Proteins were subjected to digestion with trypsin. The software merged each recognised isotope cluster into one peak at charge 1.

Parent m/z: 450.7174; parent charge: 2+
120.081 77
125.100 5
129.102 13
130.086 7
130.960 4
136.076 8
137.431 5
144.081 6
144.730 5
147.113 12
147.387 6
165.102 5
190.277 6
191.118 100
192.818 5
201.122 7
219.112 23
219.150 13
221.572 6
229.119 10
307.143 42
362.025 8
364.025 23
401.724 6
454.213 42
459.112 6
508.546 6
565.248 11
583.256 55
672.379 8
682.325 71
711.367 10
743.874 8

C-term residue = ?
K = lysine.

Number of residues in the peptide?
A total of 7 residues.

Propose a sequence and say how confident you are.
AFVEFC[Carbamidomethyl]K (confident, 98%)

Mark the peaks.
191.12 a2+ | 120.08 imm. F | 682.33 y5+ | 583.26 y4+ | 307.14 y2+ | 454.21 y3+ | 219.11 b2+ | 129.10 y1-H2O+ | 147.11 y1+ | 565.25 y4-H2O+ | 229.12 VE internal | 201.12 VE-CO internal | 130.09 y1-NH3+